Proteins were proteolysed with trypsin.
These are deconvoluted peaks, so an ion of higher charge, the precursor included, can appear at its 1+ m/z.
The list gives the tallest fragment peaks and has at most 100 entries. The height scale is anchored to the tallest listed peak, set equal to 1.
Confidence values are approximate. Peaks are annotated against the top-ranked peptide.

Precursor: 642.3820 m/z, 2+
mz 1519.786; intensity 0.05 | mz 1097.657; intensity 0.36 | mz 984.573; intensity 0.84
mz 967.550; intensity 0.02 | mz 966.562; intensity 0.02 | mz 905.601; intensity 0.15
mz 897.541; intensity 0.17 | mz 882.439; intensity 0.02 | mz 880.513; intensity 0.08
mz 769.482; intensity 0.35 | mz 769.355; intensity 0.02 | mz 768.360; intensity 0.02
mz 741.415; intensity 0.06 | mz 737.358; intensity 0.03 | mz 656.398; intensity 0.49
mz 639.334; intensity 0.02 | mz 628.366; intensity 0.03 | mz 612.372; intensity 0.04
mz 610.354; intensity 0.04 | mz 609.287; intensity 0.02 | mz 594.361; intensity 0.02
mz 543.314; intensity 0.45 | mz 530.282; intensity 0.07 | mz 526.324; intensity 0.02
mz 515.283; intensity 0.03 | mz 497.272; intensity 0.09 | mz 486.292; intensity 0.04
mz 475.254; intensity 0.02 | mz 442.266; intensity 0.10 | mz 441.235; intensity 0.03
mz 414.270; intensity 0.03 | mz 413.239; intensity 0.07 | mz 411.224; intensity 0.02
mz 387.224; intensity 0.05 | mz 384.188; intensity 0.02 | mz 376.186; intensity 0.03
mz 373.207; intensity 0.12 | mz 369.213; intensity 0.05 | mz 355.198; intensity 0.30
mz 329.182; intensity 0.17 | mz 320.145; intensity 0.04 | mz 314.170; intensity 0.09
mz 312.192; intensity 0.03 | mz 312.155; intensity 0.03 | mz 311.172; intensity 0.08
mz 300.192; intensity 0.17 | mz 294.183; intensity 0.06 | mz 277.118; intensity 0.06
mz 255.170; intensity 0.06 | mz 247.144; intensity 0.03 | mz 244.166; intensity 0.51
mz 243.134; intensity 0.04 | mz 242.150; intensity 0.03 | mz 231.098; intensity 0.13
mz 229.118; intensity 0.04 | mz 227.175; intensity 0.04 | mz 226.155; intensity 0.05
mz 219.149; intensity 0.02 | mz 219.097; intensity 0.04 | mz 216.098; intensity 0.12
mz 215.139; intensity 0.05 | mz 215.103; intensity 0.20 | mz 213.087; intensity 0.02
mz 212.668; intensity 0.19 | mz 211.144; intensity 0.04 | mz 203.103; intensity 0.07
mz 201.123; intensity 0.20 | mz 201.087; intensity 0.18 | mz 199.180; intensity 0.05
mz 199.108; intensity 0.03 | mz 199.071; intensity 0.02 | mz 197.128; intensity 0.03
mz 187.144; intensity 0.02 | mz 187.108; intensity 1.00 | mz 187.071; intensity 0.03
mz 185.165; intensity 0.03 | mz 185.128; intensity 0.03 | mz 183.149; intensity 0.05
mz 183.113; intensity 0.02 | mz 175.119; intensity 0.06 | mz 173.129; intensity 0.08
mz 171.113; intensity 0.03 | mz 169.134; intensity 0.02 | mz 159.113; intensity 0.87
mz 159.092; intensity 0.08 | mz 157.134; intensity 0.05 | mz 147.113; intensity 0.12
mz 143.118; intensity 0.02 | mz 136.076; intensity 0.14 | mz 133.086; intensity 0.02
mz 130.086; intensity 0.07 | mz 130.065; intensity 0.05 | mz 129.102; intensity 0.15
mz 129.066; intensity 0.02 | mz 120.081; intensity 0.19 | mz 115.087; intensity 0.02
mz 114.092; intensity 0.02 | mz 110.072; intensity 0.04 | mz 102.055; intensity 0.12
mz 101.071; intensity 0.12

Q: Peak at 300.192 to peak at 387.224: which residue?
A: The interval measures 87.032 and matches serine (S), residue mass 87.032.

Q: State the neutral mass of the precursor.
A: 1282.749 Da, the result of (m/z minus 1.00728) times 2.

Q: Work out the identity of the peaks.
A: {"147.113": "y1", "244.166": "y2", "373.207": "y3", "486.292": "y4", "543.314": "y5", "656.398": "y6", "769.482": "y7", "897.541": "y8", "984.573": "y9", "1097.657": "y10", "187.108": "b2", "300.192": "b3", "387.224": "b4", "515.283": "b5", "628.366": "b6", "129.102": "y1-H2O", "130.086": "y1-NH3", "226.155": "y2-H2O", "355.198": "y3-H2O", "880.513": "y8-NH3", "966.562": "y9-H2O", "967.550": "y9-NH3", "369.213": "b4-H2O", "497.272": "b5-H2O", "610.354": "b6-H2O", "159.113": "a2", "143.118": "int. IG-CO", "171.113": "int. IG", "173.129": "int. IS-CO", "183.113": "int. IS-H2O", "199.180": "int. II-CO", "201.123": "int. IS", "215.139": "int. LE-CO", "216.098": "int. SQ", "227.175": "int. II", "242.150": "int. QI", "243.134": "int. LE", "311.172": "int. ISQ-H2O", "329.182": "int. ISQ", "413.239": "int. IGLE", "442.266": "int. ISQI", "101.071": "imm. Q", "102.055": "imm. E"}

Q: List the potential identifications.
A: SVISQIIGLEPK, secure, 99%

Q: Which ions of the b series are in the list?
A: b2, b3, b4, b5 and b6.

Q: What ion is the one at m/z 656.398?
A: It is y6 at m/z 656.398: the last 6 residues (IGLEPK), charge 1+.

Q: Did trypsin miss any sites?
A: None were missed.

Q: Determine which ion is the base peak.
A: Peak at m/z 187.108, assigned b2: the first 2 residues (SV), charge 1+.